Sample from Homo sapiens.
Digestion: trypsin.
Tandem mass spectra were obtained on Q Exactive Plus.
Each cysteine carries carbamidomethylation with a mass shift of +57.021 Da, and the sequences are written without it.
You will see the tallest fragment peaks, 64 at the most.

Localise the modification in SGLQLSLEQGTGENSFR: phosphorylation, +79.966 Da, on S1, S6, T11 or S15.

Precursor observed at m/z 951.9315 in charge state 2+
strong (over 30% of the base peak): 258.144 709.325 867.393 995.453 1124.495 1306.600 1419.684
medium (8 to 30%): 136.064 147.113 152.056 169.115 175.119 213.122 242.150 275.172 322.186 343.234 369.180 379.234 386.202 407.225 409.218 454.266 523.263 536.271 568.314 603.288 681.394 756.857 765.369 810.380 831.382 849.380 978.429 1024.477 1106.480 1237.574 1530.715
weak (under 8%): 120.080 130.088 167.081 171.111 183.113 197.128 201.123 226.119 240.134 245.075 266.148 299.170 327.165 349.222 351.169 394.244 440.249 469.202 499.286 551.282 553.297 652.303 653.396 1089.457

The modification sits at S6, so the peptide is SGLQLS[Phospho]LEQGTGENSFR. Ion evidence (b3 at 258.144, b4 at 386.202 and b5 at 499.286) fits S6, not S1. A modification at S6 accounts for y8 at 867.393, y9 at 995.453 and y10 at 1124.495, whereas one at T11 does not. Agreement with y8 at 867.393, y9 at 995.453 and y10 at 1124.495 is found for S6 but not for S15.

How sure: 99%
Interpreted peaks:
120.080,immonium F
171.111,internal-GL
175.119,y1
240.134,b3-H2O
242.150,internal-LQ
258.144,b3
299.170,internal-GLQ
322.186,y2
369.180,b4-NH3
386.202,b4
409.218,y3
499.286,b5
523.263,y4
652.303,y5
681.394,b7-H3PO4
709.325,y6
849.380,y8-H2O
867.393,y8
978.429,y9-NH3
995.453,y9
1106.480,y10-H2O
1124.495,y10
1237.574,y11
1306.600,y12-H3PO4
1419.684,y13-H3PO4